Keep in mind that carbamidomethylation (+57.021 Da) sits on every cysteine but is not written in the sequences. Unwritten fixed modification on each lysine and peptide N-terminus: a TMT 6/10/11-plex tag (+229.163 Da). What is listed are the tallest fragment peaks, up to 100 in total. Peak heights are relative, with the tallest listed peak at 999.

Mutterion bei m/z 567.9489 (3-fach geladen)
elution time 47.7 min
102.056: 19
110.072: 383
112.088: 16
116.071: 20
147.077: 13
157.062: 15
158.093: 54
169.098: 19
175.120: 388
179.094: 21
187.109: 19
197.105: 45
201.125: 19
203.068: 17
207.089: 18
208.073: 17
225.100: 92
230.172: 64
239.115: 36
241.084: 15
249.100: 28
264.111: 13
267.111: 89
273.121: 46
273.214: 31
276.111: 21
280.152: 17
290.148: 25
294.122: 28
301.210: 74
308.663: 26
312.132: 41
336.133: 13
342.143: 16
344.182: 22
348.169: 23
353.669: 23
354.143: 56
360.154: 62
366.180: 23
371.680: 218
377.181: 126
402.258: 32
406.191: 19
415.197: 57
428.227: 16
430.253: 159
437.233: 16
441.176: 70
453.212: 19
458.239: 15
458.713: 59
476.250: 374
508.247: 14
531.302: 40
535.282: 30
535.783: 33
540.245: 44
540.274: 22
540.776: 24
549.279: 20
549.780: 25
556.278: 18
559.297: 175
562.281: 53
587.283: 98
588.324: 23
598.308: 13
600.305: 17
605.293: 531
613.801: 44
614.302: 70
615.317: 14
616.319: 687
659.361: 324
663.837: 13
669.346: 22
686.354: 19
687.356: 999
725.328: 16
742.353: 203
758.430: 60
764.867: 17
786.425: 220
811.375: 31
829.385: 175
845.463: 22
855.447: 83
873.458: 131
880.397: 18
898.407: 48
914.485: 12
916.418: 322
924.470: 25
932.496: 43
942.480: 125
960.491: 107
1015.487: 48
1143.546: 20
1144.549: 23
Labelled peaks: 175.120: y1 +R, 290.148: y2 +D, 377.181: y3 +S, 476.250: y4 +V, 605.293: y5 +E, 742.353: y6 +H, 371.680: y6++, 829.385: y7 +S, 415.197: y7++, 916.418: y8 +S, 458.713: y8++, 1015.487: y9 +V, 508.247: y9++, 1143.546: y11 +GA, 301.210: b1 +A, 430.253: b2 +E, 559.297: b3 +E, 616.319: b4 +G, 687.356: b5 +A, 786.425: b6 +V, 873.458: b7 +S, 960.491: b8 +S, 549.279: b9++ +H, 613.801: b10++ +E, 158.093: y1-NH3, 273.121: y2-NH3, 360.154: y3-NH3, 458.239: y4-H2O, 587.283: y5-H2O, 725.328: y6-NH3, 811.375: y7-H2O, 406.191: y7-H2O++, 898.407: y8-H2O, 598.308: b4-H2O, 669.346: b5-H2O, 855.447: b7-H2O, 942.480: b8-H2O, 540.274: b9-H2O++, 273.214: a1, 402.258: a2, 531.302: a3, 588.324: a4, 659.361: a5, 758.430: a6, 845.463: a7, 932.496: a8, 169.098: internal VS-H2O, 187.109: internal VS, 197.105: internal SH-CO, 203.068: internal SD, 207.089: internal SH-H2O, 225.100: internal SH, 239.115: internal HE-CO, 249.100: internal HE-H2O, 267.111: internal HE, 294.122: internal SSH-H2O, 312.132: internal SSH, 336.133: internal SHE-H2O, 348.169: internal HEV-H2O, 354.143: internal SHE, 366.180: internal HEV, 441.176: internal SSHE, 453.212: internal SHEV, 102.056: imm. E, 110.072: imm. H, 112.088: imm. R-NH3, 230.172: intact tag, 540.776: b9-H2O++ isotope, 549.780: b9++ isotope, 1144.549: y11 isotope
Sequence: AEEGAVSSHEVSDR
Probability: 0.99
Modified residues: only the fixed ones; Monoisotopic mass: 1700.8168 Da; Matched intensity: 92%; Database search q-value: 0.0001; Organism: Desulfitobacterium hafniense; Neutral mass: 1700.825 Da; Residues whose order the peaks leave open: none

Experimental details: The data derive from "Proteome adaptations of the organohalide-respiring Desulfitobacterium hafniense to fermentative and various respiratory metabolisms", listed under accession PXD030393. The sample analysed here came from Desulfitobacterium hafniense DCB-2. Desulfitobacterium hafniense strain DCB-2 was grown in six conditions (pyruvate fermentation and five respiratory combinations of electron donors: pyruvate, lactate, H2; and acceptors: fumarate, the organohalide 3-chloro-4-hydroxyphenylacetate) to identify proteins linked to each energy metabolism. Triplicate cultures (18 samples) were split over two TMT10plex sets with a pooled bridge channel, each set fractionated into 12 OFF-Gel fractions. Sample conditions: strain: DCB-2; material: cells; extract: OFF-Gel peptide fraction; fraction: 01. Digestion enzyme: trypsin. Instrument: Orbitrap Fusion Lumos; fragmentation: HCD.